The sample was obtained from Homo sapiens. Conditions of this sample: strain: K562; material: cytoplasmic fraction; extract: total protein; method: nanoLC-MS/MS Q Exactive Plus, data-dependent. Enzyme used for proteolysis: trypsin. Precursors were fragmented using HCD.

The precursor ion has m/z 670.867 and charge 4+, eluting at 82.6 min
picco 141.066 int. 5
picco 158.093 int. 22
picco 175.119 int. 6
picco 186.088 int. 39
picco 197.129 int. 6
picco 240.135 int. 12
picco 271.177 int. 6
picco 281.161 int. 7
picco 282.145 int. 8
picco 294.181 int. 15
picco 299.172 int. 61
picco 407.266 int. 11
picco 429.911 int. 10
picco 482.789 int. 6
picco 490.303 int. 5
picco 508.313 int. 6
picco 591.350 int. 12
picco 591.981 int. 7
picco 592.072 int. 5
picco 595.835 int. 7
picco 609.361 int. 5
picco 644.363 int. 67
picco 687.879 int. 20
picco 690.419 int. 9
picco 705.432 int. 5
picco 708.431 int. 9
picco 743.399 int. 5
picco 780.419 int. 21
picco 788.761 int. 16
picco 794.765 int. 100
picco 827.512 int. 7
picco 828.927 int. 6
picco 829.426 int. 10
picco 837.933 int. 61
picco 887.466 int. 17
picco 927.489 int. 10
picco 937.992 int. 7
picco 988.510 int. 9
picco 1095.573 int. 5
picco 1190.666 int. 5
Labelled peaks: y1 175.119, y8 827.512, y9++ 482.789, y11 1190.666, y11++ 595.835, y12++ 644.363, y12+++ 429.911, y13++ 687.879, y15++ 780.419, y16++ 837.933, y17++ 887.466, y17+++ 591.981, y18++ 937.992, y19++ 988.510, y23+++ 794.765, b2 186.088, b3 299.172, b7 705.432, y14-NH3++ 743.399, y16-H2O++ 828.927, y16-NH3++ 829.426, b3-H2O 281.161, b3-NH3 282.145, a2 158.093, a3 271.177, int PV 197.129, int APA 240.135, int PPV 294.181, int LPPV 407.266, int PPVLT 508.313, int PPVLTT 609.361
Ranked matches: {"NALPPVLTTVN(+0.98)GQSPPEHSAPAKVVR": "confident"}
Mods: deamidation on N11
Monoisotopic mass: 2679.4344 Da
Explained intensity: 89%
Source protein: La-related protein 1 (LARP1, Q6PKG0)
Location: 130-155
Taxon: Homo sapiens
Residues whose order the peaks leave open: N1-A2, P4-L7, G12-Q13, P16-E17, S19-V25